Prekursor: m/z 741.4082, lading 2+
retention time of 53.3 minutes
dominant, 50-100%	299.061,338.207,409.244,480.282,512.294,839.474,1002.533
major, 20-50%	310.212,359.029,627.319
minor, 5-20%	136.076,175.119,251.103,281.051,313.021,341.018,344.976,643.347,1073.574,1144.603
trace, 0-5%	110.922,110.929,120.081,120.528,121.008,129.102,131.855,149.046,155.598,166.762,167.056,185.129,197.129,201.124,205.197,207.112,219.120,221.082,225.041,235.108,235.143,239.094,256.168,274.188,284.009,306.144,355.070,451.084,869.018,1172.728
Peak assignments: [(136.08, "immonium Y"), (175.12, "y1"), (185.13, "internal IA"), (197.13, "a2"), (207.11, "b2-H2O"), (235.11, "internal AY"), (256.17, "internal IAA"), (274.19, "y2"), (306.14, "internal AAY"), (310.21, "a3"), (338.21, "b3"), (409.24, "b4"), (480.28, "b5"), (512.29, "y4"), (627.32, "y5"), (643.35, "b6"), (839.47, "y7"), (1002.53, "y8"), (1073.57, "y9"), (1144.60, "y10")]
Peptide matches:
1) [Gln->pyro-Glu]-QLIAAYVIDTHVR	99%
Intensity explained: 75%
Backbone bonds with an ion: 8 of 12
Species: Homo sapiens
Neutral mass: 1480.802 Da
Residues the ladder does not order: Q1-I3, V7-I8, T10-H11

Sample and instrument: Origin (species): Homo sapiens. These are HCD spectra.